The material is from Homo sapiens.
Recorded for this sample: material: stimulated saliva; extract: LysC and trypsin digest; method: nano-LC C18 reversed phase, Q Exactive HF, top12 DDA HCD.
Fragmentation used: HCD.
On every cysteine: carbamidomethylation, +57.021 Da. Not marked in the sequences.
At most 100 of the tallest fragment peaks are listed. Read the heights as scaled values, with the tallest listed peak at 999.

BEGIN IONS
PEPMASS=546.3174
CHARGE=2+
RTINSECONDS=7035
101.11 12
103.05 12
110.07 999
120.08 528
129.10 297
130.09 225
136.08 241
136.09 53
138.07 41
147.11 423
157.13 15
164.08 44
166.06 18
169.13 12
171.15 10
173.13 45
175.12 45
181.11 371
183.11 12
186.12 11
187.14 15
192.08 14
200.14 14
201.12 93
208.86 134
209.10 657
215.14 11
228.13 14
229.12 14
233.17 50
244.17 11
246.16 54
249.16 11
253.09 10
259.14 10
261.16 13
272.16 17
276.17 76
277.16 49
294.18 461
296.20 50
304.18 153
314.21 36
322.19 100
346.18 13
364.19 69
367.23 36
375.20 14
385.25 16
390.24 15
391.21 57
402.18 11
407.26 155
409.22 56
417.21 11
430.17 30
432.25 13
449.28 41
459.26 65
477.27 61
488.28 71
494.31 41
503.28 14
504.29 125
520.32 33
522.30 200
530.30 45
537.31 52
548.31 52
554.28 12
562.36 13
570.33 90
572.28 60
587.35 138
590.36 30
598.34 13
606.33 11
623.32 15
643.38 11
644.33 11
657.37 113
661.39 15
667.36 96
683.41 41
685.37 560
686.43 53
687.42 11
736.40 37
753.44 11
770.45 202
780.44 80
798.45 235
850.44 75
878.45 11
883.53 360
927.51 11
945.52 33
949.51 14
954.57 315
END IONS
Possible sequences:
* HALSLYLFK 99%
Molecular formula: C54H82N12O12; Monoisotopic mass: 1090.6175 Da; Error: +2.5 ppm; Share of listed intensity explained: 84%; Cleavages seen: 8 of 8; Measured neutral mass: 1090.620 Da
Annotated peaks: 101.11: immonium K, 110.07: immonium H, 120.08: immonium F, 129.10: y1-18, 130.09: y1-17, 136.08: immonium Y, 147.11: y1, 173.13: int LS-28, 181.11: a2, 183.11: int LS-18, 201.12: int LS, 209.10: b2, 233.17: int LF-28, 261.16: int LF, 272.16: int ALS, 276.17: y2-18, 277.16: y2-17, 294.18: y2, 296.20: int LSL-18, 304.18: b3-18, 314.21: int LSL, 322.19: b3, 346.18: int SLY-18, 364.19: int SLY, 385.25: int ALSL, 390.24: y3-17, 391.21: b4-18, 407.26: y3, 409.22: b4, 477.27: int LSLY, 494.31: a5, 504.29: b5-18, 522.30: b5, 537.31: prec-18^2, 570.33: y4, 657.37: a6, 667.36: b6-18, 683.41: y5, 685.37: b6, 770.45: y6, 780.44: b7-18, 798.45: b7, 883.53: y7, 927.51: b8-18, 945.52: b8, 954.57: y8